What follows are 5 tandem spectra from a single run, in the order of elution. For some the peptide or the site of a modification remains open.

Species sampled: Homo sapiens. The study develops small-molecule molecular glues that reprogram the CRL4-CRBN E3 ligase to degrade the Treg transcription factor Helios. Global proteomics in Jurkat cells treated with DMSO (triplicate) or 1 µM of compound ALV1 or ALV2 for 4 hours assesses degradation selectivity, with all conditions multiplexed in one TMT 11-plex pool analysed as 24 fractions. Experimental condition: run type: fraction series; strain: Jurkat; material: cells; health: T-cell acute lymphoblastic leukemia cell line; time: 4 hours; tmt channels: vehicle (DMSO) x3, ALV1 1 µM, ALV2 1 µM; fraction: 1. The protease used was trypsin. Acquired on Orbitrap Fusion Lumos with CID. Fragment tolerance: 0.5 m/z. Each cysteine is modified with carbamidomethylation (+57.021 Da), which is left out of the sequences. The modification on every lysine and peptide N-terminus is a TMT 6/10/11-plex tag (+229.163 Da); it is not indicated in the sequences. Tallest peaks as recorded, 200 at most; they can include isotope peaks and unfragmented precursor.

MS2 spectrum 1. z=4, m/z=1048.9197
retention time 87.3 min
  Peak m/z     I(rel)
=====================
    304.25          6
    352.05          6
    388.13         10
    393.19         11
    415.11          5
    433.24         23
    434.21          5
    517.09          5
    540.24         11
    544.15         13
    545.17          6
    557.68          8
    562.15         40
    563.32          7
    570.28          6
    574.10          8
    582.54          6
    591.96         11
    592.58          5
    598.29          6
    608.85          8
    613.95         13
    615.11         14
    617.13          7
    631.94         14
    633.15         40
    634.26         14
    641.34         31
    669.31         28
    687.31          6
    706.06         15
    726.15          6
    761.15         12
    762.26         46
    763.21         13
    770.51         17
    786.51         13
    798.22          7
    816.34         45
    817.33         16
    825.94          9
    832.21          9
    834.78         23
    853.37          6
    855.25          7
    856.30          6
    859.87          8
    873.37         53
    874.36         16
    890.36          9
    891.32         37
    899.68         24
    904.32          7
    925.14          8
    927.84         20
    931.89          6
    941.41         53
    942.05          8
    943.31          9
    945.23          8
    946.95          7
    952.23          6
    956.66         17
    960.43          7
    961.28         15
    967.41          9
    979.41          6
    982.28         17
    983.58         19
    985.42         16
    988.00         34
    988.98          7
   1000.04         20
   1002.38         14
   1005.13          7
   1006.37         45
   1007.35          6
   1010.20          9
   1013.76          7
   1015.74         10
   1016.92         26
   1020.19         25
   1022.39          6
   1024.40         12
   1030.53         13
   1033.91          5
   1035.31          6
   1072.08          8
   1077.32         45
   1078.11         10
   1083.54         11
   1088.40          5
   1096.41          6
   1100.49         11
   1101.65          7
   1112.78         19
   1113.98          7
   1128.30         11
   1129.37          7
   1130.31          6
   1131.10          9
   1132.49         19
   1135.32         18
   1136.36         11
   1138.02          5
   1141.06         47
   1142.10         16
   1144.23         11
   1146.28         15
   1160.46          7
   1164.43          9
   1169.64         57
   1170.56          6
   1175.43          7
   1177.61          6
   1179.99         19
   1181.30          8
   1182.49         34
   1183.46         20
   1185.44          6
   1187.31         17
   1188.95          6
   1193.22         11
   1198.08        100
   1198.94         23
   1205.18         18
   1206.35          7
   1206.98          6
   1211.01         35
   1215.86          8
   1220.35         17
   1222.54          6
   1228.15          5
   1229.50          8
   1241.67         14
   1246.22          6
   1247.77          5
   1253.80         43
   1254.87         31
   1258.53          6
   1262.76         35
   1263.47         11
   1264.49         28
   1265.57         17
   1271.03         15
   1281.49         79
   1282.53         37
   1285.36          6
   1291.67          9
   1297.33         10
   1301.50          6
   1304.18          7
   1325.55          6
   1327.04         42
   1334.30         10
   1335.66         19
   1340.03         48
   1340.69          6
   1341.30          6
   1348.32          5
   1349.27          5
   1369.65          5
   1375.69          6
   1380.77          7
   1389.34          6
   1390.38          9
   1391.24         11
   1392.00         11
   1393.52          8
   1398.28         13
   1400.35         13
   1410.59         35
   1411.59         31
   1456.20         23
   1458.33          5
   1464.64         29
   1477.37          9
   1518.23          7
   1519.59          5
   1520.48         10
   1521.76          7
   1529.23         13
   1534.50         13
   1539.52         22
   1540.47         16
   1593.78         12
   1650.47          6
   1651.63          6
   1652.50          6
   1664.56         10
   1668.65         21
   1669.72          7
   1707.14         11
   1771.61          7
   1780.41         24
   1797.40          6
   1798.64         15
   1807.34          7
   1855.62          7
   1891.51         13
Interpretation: YFEM[Oxidation]GPPDVEEEEGGGQGEEEEEEEEDEEAEEER isolated at M+1
Conf.: almost certain, 99%
Elemental formula: C168[13C]4H248N39[15N]O80S; Measured neutral mass: 4191.650 Da (M+1 peak)
What each peak is:
| m/z | ion |
|---|---|
| 304.25 | y(2) |
| 393.19 | b(1) |
| 415.11 | y(3)-H2O |
| 433.24 | y(3) |
| 434.21 | y(3) 13C |
| 540.24 | b(2) |
| 544.15 | y(4)-H2O |
| 562.15 | y(4) |
| 563.32 | y(4) 13C |
| 633.15 | y(5) |
| 634.26 | y(5) 13C |
| 641.34 | a(3) |
| 669.31 | b(3) |
| 762.26 | y(6) |
| 763.21 | y(6) 13C |
| 816.34 | b(4) |
| 817.33 | b(4) 13C |
| 873.37 | b(5) |
| 874.36 | b(5) 13C |
| 891.32 | y(7) |
| 1006.37 | y(8) |
| 1007.35 | y(8) 13C |
| 1077.32 | b(18)^2 |
| 1135.32 | y(9) |
| 1136.36 | y(9) 13C |
| 1141.06 | y(19)^2 |
| 1164.43 | b(8)-H2O |
| 1169.64 | y(20)^2 |
| 1182.49 | b(8) |
| 1183.46 | b(8) 13C |
| 1198.08 | y(21)^2 |
| 1262.76 | y(22)^2 |
| 1264.49 | y(10) |
| 1265.57 | y(10) 13C |
| 1271.03 | b(21)^2 |
| 1281.49 | b(9) |
| 1282.53 | b(9) 13C |
| 1327.04 | y(23)^2 |
| 1335.66 | b(22)^2 |
| 1393.52 | y(11) |
| 1410.59 | b(10) |
| 1411.59 | b(10) 13C |
| 1456.20 | y(25)^2 |
| 1464.64 | b(24)^2 |
| 1529.23 | b(25)^2 |
| 1593.78 | b(26)^2 |
| 1668.65 | b(12) |
| 1669.72 | b(12) 13C |

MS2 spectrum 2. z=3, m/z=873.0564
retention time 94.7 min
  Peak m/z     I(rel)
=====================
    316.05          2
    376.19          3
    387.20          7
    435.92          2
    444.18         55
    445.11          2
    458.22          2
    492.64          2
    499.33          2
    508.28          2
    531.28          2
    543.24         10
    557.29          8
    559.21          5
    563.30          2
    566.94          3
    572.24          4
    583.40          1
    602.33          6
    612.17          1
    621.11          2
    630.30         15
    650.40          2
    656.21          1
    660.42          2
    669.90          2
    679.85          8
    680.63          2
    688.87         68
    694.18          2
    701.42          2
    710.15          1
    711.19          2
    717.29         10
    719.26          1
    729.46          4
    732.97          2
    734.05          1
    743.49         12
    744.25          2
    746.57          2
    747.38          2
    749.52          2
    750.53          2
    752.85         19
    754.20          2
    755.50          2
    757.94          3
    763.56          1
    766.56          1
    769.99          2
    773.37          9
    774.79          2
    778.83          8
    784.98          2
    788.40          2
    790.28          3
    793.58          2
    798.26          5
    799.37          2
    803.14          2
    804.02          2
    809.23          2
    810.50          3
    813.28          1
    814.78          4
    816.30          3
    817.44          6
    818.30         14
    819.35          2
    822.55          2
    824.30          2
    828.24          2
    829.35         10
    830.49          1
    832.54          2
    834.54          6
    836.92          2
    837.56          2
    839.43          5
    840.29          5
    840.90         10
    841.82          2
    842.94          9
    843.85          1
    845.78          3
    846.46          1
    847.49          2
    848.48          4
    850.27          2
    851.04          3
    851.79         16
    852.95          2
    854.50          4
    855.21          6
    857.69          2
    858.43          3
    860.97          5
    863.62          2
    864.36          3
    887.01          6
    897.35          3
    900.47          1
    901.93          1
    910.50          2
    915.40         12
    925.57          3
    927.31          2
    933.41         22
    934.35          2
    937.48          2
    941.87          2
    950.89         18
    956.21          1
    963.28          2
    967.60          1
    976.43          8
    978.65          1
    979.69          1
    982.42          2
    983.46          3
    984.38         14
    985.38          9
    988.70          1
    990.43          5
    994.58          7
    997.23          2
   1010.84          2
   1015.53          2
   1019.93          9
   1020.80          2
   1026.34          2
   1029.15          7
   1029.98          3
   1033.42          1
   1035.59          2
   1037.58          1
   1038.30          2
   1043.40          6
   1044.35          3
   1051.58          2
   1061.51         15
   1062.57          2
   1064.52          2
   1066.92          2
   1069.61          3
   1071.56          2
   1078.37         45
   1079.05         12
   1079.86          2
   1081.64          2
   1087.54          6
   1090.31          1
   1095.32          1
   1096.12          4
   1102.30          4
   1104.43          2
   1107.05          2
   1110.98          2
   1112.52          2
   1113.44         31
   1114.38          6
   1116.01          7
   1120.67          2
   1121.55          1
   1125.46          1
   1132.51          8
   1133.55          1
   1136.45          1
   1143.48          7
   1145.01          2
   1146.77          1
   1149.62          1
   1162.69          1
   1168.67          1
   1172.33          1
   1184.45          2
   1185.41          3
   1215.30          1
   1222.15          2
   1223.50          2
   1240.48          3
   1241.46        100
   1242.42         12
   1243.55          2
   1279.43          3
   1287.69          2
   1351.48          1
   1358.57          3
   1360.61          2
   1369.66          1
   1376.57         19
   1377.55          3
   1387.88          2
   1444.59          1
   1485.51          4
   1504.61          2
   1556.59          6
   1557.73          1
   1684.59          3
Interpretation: EES[Phospho]SELEQPFAQDTSSVGPDR
Conf.: about even, 55%
Alternatives: EESS[Phospho]ELEQPFAQDTSSVGPDR (about even, 40%)
The peaks do not settle the modification site.
Measured neutral mass: 2616.147 Da
What each peak is for the leading candidate:
| m/z | ion |
|---|---|
| 387.20 | y(3) |
| 444.18 | y(4) |
| 445.11 | y(4) 13C |
| 531.28 | y(10)^2 |
| 543.24 | y(5) |
| 557.29 | b(3)-H3PO4 |
| 630.30 | y(6) |
| 679.85 | y(13)-H2O^2 |
| 688.87 | y(13)^2 |
| 717.29 | y(7) |
| 743.49 | b(10)^2 |
| 752.85 | y(14)^2 |
| 773.37 | b(5)-H3PO4 |
| 778.83 | b(11)^2 |
| 817.44 | y(15)^2 |
| 818.30 | y(8) |
| 819.35 | y(8) 13C |
| 842.94 | b(12)^2 |
| 851.79 | b(13)-H3PO4^2 |
| 915.40 | y(9)-H2O |
| 933.41 | y(9) |
| 934.35 | y(9) 13C |
| 950.89 | b(14)^2 |
| 984.38 | b(6) |
| 985.38 | b(6) 13C |
| 1015.53 | b(7)-H3PO4 |
| 1061.51 | y(10) |
| 1062.57 | y(10) 13C |
| 1066.92 | b(18)-H3PO4^2 |
| 1078.37 | b(17)-H2O^2 |
| 1113.44 | b(7) |
| 1114.38 | b(7) 13C |
| 1132.51 | y(11) |
| 1133.55 | y(11) 13C |
| 1143.48 | b(8)-H3PO4 |
| 1223.50 | b(8)-H2O |
| 1240.48 | b(9)-H3PO4 |
| 1241.46 | b(8) |
| 1242.42 | b(8) 13C |
| 1376.57 | y(13) |
| 1377.55 | y(13) 13C |
| 1485.51 | b(10) |
| 1556.59 | b(11) |
| 1557.73 | b(11) 13C |

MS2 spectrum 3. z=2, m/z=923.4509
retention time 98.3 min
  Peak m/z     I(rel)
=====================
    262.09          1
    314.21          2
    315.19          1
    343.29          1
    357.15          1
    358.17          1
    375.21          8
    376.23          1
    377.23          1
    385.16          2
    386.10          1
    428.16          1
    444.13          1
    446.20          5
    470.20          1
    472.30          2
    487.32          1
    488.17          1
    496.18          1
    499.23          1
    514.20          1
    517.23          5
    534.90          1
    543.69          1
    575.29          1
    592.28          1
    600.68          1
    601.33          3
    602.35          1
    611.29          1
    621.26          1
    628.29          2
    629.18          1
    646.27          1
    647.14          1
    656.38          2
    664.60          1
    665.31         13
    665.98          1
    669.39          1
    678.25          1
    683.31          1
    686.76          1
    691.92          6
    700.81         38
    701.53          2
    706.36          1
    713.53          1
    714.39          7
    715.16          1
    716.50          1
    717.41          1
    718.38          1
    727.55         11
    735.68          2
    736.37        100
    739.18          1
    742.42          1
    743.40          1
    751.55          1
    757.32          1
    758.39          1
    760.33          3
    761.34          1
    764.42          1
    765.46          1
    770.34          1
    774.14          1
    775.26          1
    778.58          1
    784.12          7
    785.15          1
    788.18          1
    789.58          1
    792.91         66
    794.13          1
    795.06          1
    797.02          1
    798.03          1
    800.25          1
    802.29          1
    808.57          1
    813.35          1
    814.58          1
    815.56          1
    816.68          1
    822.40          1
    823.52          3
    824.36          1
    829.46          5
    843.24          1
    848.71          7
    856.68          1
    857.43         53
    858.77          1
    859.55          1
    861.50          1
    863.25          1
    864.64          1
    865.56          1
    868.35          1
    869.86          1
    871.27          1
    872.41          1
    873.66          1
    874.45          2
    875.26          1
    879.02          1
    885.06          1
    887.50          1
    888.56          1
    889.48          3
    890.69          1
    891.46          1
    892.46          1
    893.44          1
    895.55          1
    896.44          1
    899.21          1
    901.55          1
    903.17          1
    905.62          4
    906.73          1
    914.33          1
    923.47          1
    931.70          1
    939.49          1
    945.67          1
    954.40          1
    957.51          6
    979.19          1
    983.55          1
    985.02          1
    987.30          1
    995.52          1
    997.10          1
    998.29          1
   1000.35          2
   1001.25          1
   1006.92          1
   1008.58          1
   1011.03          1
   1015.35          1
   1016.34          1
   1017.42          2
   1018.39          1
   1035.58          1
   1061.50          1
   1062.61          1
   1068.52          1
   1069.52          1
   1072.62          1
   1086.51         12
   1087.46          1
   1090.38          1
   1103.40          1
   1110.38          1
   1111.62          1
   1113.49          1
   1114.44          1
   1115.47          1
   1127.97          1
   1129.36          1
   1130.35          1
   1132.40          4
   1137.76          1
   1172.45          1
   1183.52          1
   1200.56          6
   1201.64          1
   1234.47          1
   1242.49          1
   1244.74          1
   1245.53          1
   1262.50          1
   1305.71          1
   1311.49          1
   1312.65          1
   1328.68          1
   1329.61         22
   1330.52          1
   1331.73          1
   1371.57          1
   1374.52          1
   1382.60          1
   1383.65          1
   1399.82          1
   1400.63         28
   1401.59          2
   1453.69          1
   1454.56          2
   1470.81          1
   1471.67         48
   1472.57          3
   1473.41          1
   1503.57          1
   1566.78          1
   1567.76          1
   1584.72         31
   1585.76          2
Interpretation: IEELDQENEAALEN
Conf.: almost certain, 99%
Elemental formula: C74[13C]4H125N18[15N]O32; Error: +1.6 ppm; Measured neutral mass: 1844.887 Da
What each peak is:
| m/z | ion |
|---|---|
| 375.21 | y(3) |
| 376.23 | y(3) 13C |
| 446.20 | y(4) |
| 517.23 | y(5) |
| 601.33 | b(3) |
| 602.35 | b(3) 13C |
| 628.29 | y(6)-H2O |
| 629.18 | y(6)-H2O 13C |
| 714.39 | b(4) |
| 760.33 | y(7) |
| 761.34 | y(7) 13C |
| 829.46 | b(5) |
| 889.48 | y(8) |
| 957.51 | b(6) |
| 1000.35 | y(9)-NH3 |
| 1001.25 | y(9)-NH3 13C |
| 1017.42 | y(9) |
| 1018.39 | y(9) 13C |
| 1086.51 | b(7) |
| 1087.46 | b(7) 13C |
| 1132.40 | y(10) |
| 1200.56 | b(8) |
| 1201.64 | b(8) 13C |
| 1329.61 | b(9) |
| 1330.52 | b(9) 13C |
| 1400.63 | b(10) |
| 1401.59 | b(10) 13C |
| 1471.67 | b(11) |
| 1472.57 | b(11) 13C |
| 1584.72 | b(12) |
| 1585.76 | b(12) 13C |

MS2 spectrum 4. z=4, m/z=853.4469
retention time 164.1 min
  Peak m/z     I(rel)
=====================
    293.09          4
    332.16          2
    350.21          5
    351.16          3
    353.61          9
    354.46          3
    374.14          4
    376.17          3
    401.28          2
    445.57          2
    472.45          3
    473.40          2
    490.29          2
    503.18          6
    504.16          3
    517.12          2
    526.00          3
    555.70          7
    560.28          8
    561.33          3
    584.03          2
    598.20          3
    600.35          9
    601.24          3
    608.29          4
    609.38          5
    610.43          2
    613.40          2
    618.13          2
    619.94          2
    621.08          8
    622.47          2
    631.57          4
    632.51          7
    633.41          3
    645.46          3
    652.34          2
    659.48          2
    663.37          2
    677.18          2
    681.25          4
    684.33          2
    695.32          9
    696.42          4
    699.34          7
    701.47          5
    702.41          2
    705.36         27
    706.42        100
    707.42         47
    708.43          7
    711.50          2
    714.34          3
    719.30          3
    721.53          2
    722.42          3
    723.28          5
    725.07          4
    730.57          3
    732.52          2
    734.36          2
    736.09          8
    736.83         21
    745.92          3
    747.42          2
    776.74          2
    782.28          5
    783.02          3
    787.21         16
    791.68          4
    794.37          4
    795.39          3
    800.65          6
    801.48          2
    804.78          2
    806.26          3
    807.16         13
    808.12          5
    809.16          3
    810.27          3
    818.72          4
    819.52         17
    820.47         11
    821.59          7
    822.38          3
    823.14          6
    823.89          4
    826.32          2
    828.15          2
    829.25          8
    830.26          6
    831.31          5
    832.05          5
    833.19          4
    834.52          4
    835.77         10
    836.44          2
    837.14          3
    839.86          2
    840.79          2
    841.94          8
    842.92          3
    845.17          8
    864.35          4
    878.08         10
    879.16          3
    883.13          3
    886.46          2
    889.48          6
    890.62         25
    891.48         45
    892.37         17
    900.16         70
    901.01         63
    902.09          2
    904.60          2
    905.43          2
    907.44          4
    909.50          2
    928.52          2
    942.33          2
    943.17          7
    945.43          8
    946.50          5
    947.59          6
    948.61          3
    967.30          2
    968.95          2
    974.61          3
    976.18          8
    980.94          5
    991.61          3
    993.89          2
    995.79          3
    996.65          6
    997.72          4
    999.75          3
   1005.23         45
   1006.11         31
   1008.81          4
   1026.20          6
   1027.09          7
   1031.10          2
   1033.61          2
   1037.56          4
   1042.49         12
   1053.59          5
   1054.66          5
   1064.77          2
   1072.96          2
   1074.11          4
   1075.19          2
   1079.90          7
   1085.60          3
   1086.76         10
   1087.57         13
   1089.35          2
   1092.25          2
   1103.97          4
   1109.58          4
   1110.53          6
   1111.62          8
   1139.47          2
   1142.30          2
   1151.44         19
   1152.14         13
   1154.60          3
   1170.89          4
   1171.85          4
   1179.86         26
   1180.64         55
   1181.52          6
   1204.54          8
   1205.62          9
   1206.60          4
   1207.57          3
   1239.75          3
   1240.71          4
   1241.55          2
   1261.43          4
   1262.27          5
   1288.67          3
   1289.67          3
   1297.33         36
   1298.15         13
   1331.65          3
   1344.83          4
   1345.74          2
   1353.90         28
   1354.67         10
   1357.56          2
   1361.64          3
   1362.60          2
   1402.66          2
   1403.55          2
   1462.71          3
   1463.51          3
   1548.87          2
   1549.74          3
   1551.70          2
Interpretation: TTGIVM[Oxidation]D[Dehydrated]SGDGVTHTVPIYEGYALPHAILR
Conf.: less likely, 30%
Alternatives: T[Dehydrated]TGIVM[Oxidation]DSGDGVTHTVPIYEGYALPHAILR (less likely, 15%); TT[Dehydrated]GIVM[Oxidation]DSGDGVTHTVPIYEGYALPHAILR (less likely, 15%); TTGIVM[Oxidation]DSGD[Dehydrated]GVTHTVPIYEGYALPHAILR (less likely, 15%)
The peaks do not settle the modification site.
Measured neutral mass: 3409.758 Da
What each peak is for the leading candidate:
| m/z | ion |
|---|---|
| 353.61 | y(6)^2 |
| 401.28 | y(3) |
| 609.38 | y(5) |
| 610.43 | y(5) 13C |
| 701.47 | b(5) |
| 702.41 | b(5) 13C |
| 706.42 | y(6) |
| 707.42 | y(6) 13C |
| 736.83 | y(20)^3 |
| 807.16 | y(14)^2 |
| 819.52 | y(7) |
| 820.47 | y(7) 13C |
| 890.62 | y(8) |
| 900.16 | b(16)^2 |
| 945.43 | b(7) |
| 946.50 | b(7) 13C |
| 1005.23 | b(18)^2 |
| 1053.59 | y(9) |
| 1086.76 | b(19)^2 |
| 1151.44 | b(20)^2 |
| 1179.86 | b(21)^2 |
| 1204.54 | b(10) |
| 1239.75 | y(11) |

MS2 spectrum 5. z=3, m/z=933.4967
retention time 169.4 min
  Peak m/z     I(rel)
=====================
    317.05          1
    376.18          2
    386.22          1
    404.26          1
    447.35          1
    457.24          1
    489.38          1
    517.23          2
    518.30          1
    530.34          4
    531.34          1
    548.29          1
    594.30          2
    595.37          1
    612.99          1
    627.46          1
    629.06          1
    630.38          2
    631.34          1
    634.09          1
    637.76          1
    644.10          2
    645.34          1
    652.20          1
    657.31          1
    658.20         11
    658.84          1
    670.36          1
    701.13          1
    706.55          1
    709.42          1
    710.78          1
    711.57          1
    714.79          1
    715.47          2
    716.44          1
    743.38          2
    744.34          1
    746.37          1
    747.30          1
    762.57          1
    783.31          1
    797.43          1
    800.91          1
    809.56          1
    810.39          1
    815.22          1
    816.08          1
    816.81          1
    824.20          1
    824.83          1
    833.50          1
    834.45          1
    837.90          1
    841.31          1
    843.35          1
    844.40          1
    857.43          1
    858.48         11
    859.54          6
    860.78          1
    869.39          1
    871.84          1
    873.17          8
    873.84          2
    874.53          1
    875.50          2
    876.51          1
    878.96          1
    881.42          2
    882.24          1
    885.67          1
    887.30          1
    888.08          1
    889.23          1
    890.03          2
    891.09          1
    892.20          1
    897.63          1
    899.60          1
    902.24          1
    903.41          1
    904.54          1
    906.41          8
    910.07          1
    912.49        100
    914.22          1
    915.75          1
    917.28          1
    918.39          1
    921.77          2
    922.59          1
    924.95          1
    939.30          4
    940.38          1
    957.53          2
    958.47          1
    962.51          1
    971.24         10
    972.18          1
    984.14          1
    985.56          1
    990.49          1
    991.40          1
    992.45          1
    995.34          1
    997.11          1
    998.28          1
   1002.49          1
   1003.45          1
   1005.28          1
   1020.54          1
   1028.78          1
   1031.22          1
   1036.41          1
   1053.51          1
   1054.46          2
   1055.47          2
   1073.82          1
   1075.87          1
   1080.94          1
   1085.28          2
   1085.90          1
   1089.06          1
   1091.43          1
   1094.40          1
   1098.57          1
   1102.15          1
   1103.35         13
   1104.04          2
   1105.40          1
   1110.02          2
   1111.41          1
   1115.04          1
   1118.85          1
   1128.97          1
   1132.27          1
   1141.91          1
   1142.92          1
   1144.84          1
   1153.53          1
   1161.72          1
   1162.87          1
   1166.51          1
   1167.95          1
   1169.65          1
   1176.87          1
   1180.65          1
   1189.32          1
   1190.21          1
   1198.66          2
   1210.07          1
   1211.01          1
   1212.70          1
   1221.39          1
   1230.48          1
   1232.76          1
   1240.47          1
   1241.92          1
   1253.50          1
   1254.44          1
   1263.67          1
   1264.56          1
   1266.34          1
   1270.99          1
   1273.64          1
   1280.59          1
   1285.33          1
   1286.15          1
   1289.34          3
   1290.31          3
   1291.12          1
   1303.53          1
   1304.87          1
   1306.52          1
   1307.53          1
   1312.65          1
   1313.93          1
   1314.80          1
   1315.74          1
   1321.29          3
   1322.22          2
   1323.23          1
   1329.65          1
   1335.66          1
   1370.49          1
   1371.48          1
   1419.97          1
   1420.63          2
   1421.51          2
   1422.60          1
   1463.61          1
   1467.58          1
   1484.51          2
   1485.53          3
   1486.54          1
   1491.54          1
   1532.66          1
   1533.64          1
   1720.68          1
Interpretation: SSILLDVKPW[Dioxidation]DDETDM[Oxidation]AK
Conf.: highly likely, 85%
Elemental formula: C114[13C]12H203N24[15N]3O41S; Error: +0.7 ppm; Measured neutral mass: 2797.468 Da
What each peak is:
| m/z | ion |
|---|---|
| 517.23 | b(3) |
| 518.30 | b(3) 13C |
| 594.30 | y(3) |
| 595.37 | y(3) 13C |
| 630.38 | b(4) |
| 631.34 | b(4) 13C |
| 658.20 | b(8)^2 |
| 858.48 | b(6) |
| 859.54 | b(6) 13C |
| 873.17 | b(11)^2 |
| 912.49 | y(11)-H2O^2 |
| 939.30 | y(6) |
| 940.38 | y(6) 13C |
| 971.24 | y(12)^2 |
| 1054.46 | y(7) |
| 1055.47 | y(7) 13C |
| 1085.28 | y(14)^2 |
| 1103.35 | b(15)^2 |